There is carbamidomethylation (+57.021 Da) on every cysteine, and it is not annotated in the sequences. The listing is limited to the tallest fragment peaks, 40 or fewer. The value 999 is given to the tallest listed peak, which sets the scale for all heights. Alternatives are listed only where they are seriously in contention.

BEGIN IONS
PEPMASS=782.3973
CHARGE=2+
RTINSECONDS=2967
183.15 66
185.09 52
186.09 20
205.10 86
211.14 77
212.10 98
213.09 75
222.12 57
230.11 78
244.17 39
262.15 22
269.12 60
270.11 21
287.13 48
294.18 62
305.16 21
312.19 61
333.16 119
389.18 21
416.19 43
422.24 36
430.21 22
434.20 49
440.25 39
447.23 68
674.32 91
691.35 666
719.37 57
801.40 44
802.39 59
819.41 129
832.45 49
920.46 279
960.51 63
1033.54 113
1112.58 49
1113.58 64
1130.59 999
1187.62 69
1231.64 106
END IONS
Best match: FGQTPLTQPFGGASR (confidence 0.99)
Calculated mass: 1562.7841 Da; Precursor mass error: -2.6 ppm; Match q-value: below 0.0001; Source protein: Mitochondrial processing peptidase alpha subunit,putative (LMXM_13_0870, E9APB1); Taxon: Leishmania mexicana; Measured neutral mass: 1562.780 Da; Stretches of unproven order: F1-G2, P9-F10, G11-A13, S14-R15
Ion assignments:
- y11, 1130.59
- y7, 691.35
- y9, 920.46
- y8, 819.41
- b3, 333.16
- y10, 1033.54
- y12, 1231.64
- int QT-H2O, 212.10
- y7-NH3, 674.32
- b2, 205.10
- int QT, 230.11
- int PL, 211.14
- y5, 447.23
- int PL-CO, 183.15
- y11-H2O M+1, 1113.58
- int TPL-H2O, 294.18
- int TPL, 312.19
- int GQT-H2O, 269.12
- y8-NH3, 802.39
- b4, 434.20
- y11-H2O, 1112.58
- int GQT, 287.13
- y8-H2O, 801.40
- b4-H2O, 416.19
- int QTPL, 440.25
- y5-NH3, 430.21
- y2, 262.15
- a3, 305.16
- int GQ, 186.09

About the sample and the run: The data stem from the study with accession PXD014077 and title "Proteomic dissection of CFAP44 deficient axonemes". The origin of the sample is Leishmania mexicana MHOM/GT/2001/U1103. Sample conditions: strain: MHOM/GT/2001/U1103 Cas9 T7; material: flagellar skeletons (axonemes) of promastigotes; genotype: parental (Cas9 T7); extract: detergent- and salt-insoluble flagellar skeleton fraction. Enzyme used for proteolysis: trypsin. The peptide ions were fragmented by HCD; the mass spectrometer was Q Exactive.